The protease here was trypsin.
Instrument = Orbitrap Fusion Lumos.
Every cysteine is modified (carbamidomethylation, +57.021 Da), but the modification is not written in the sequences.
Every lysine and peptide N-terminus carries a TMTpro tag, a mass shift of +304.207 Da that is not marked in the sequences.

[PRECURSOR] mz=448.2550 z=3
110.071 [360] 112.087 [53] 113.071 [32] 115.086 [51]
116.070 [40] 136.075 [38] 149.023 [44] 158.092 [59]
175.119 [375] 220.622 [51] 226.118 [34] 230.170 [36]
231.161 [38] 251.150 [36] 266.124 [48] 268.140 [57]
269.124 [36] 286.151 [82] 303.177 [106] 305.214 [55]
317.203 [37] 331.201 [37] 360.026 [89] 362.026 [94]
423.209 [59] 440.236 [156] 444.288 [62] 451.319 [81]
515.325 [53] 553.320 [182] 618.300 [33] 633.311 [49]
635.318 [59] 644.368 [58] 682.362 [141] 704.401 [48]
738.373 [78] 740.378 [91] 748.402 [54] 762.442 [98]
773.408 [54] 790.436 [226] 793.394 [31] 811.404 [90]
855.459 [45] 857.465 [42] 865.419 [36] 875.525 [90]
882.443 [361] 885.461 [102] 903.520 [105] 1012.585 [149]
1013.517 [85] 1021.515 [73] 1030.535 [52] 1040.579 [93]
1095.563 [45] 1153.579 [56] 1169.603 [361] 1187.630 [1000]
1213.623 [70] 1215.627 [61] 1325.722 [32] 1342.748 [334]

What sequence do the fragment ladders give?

A neutral mass of 1341.743 Da follows from the precursor at m/z 448.2550 with charge 3+.

y ions in order from the C-terminus, measured from water plus a proton (19.018):
y1 175.119: +156.101 = R
y2 303.177: +128.058 = Q
y3 440.236: +137.059 = H
y4 553.320: +113.084 = L/I
y5 682.362: +129.042 = E
y6 811.404: +129.042 = E
y7 882.443: +71.039 = A
How far from the last y ion to MH+? 460.31 = R with the terminal +304.21

For the b series, read from the N-terminus and start from a proton (1.007):
b 790.436: +789.429 = a gap, not read here
b 903.520: +113.084 = L/I
b 1040.579: +137.059 = H
Gap between the last b ion and the whole peptide (MH+, less water): 284.16 = a mass that would fit Q + R

The peptide that matches is RAEELHQR, with a calculated mass of 1341.744 Da. The masses do not tell L from I, so that choice is not read from the ladders.

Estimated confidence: confident, 99%
Peak labels: 175.12 y1; 882.44 y7; 110.07 immonium H; 1342.75 precursor; 790.44 b4; 553.32 y4; 440.24 y3; 1012.59 a6; 682.36 y5; 303.18 y2; 903.52 b5; 762.44 a4; 1040.58 b6; 875.53 a5; 811.40 y6; 286.15 y2-NH3; 158.09 y1-NH3; 423.21 y3-NH3; 644.37 b3-NH3; 305.21 tag ion; 773.41 b4-NH3; 515.33 b2-NH3; 112.09 immonium R-NH3; 220.62 y3^2; 266.12 internal HQ; 231.16 b1^2; 331.20 b3^2; 251.15 internal LH; 865.42 y7-NH3; 793.39 y6-H2O